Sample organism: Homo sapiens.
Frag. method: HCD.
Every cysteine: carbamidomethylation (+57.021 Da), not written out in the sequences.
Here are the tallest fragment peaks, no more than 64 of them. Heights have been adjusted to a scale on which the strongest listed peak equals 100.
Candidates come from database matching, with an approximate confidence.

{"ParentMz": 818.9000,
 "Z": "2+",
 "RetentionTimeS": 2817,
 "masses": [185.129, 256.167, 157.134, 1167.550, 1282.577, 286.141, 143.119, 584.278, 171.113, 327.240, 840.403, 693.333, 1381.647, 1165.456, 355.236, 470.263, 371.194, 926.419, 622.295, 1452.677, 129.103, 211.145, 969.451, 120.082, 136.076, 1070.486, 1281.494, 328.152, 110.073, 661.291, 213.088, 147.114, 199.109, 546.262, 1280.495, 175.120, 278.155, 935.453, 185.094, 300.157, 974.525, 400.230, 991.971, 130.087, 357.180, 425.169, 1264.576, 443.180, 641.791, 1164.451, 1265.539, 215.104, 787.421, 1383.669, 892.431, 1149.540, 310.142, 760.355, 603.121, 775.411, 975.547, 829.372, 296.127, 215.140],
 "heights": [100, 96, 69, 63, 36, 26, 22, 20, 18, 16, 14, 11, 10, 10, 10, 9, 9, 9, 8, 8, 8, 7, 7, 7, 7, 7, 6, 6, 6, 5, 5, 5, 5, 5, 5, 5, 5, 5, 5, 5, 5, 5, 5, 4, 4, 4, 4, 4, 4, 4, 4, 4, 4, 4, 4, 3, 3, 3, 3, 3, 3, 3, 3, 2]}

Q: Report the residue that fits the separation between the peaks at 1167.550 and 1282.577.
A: With a residue mass of 115.027, aspartate (D) matches the gap of 115.027.

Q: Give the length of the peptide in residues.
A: It contains 15 residues.

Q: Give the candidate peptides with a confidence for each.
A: ALAVDPTEFACMKAL (highly likely)

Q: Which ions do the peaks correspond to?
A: 120.082 = Imm-F; 143.119 = int(AV-28); 157.134 = a2; 171.113 = int(AV); 185.129 = b2; 199.109 = int(PT); 213.088 = int(DP); 215.104 = int(VD); 256.167 = b3; 286.141 = int(AVD); 310.142 = int(PTE-18); 327.240 = a4; 328.152 = int(PTE); 355.236 = b4; 470.263 = b5; 584.278 = y10^2; 622.295 = y5; 641.791 = y11^2; 693.333 = y6; 840.403 = y7; 969.451 = y8; 1070.486 = y9; 1149.540 = y10-18; 1167.550 = y10; 1264.576 = y11-18; 1265.539 = y11-17; 1282.577 = y11; 1381.647 = y12; 1452.677 = y13